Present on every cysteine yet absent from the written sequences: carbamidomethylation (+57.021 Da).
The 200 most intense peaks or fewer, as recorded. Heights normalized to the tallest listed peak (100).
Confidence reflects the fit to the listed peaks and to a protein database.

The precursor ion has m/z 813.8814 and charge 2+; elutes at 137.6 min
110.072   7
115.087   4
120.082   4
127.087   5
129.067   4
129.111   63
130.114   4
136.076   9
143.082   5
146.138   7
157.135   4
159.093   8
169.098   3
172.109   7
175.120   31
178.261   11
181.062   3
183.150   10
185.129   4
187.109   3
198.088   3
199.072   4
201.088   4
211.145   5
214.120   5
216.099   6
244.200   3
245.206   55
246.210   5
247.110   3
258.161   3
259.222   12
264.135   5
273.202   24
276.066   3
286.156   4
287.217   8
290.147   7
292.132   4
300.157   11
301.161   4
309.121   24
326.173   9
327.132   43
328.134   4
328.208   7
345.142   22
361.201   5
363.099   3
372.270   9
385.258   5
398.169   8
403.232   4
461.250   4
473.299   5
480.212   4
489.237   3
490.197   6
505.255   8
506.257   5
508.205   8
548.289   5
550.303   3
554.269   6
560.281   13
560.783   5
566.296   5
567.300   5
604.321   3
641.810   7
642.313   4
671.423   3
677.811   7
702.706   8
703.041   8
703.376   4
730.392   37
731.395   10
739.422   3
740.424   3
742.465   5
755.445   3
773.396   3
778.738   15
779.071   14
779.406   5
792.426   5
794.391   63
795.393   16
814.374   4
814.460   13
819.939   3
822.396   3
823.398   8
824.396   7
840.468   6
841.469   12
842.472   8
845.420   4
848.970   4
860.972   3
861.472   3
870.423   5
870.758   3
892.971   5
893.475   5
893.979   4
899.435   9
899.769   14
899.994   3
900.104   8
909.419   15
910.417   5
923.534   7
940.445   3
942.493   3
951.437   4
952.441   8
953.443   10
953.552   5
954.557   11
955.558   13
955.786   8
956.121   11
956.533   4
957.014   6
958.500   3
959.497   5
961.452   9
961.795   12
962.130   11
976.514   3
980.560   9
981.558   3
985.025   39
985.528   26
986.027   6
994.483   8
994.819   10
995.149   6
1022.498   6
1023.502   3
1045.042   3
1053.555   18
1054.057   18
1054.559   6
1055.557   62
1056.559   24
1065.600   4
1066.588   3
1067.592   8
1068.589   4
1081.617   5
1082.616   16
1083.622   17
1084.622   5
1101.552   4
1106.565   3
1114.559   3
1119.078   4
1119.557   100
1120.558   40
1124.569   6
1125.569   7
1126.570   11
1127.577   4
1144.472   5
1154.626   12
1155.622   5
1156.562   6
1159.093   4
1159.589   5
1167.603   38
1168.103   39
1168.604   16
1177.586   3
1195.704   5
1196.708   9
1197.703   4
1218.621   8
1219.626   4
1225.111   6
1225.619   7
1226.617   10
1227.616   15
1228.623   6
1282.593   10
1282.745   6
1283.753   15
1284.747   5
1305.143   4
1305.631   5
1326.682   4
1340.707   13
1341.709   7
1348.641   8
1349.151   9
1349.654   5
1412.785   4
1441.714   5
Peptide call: ESQYPIDPM(ox)FLDR
Chance of being right: 0.99
Mods: oxidation on M9
Elemental formula: C72H107N17O24S
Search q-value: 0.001
From protein: Probable oxidoreductase protein (RHE_CH00013, Q2KE89)
Residues: 8-20
Organism: Rhizobium etli
Stretches of unproven order: E1-Q3, P8-M9
Peak assignments: Imm-F (120.082) | Imm-Y (136.076) | y1 (175.120) | b2-H2O (199.072) | y2 (290.147) | PID internal (326.173) | b3-H2O (327.132) | b3-H2O M+1 (328.134) | b3 (345.142) | y3 (403.232) | a4 (480.212) | YPID internal (489.237) | b4-H2O (490.197) | b4 (508.205) | y4 (550.303) | y9++ (560.281) | y9++ M+1 (560.783) | y10++ (641.810) | y10++ M+1 (642.313) | y6-CH4SO (730.392) | y6-CH4SO M+1 (731.395) | y6 (794.391) | y6 M+1 (795.393) | y7-CH4SO (845.420) | y7 (909.419) | y7 M+1 (910.417) | y8-CH4SO (958.500) | y8 (1022.498) | y8 M+1 (1023.502) | y9-CH4SO (1055.557) | y9-CH4SO M+1 (1056.559) | y9-H2O (1101.552) | y9 (1119.557) | y9 M+1 (1120.558) | y10-CH4SO (1218.621) | y10-CH4SO M+1 (1219.626)

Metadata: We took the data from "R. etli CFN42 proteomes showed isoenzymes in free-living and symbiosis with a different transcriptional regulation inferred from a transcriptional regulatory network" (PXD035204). Organism of origin: Rhizobium etli CFN 42. Sample details: strain: CFN42; material: bacteroids from root nodules; setting: symbiosis with Phaseolus vulgaris; time: 18 days post-inoculation. The peptides come from proteins digested with trypsin. Acquisition: HCD on LTQ.